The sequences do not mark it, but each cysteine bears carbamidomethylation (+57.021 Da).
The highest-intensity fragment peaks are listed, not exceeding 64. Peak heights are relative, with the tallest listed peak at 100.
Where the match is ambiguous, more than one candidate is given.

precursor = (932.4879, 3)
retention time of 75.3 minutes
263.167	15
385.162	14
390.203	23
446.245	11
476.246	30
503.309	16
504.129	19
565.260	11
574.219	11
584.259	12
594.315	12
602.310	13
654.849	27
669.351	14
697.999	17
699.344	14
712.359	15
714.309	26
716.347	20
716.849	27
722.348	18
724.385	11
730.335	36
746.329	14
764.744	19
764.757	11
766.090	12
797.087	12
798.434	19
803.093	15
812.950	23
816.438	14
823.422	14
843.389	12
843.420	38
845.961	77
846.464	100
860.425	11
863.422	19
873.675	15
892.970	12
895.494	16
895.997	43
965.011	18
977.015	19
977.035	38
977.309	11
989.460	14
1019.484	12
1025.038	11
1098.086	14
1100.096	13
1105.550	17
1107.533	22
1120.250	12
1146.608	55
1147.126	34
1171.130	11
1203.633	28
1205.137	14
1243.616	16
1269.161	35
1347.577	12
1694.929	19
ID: FLENPELYVPPLAPHPLPPADMIPK
P(correct): 0.90
Calculated monoisotopic mass: 2794.4768 Da | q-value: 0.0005 | Observed mass: 2794.442 Da
Fragment matches: 390.203 -> b3, 584.259 -> b5-NH3, 602.310 -> int PELYV, 730.335 -> b6, 843.420 -> b7, 845.961 -> y16++, 846.464 -> y16++ 13C, 895.494 -> y17++, 977.035 -> y18++, 989.460 -> b8-NH3, 1025.038 -> y19-NH3++, 1098.086 -> y20++, 1105.550 -> b9, 1146.608 -> y21++, 1203.633 -> y22++

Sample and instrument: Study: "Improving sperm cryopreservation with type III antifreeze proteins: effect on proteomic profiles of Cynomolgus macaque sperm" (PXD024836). Sample details: organism: Macaca fascicularis; material: sperm. Digestion protease: trypsin. The instrument used was timsTOF Pro.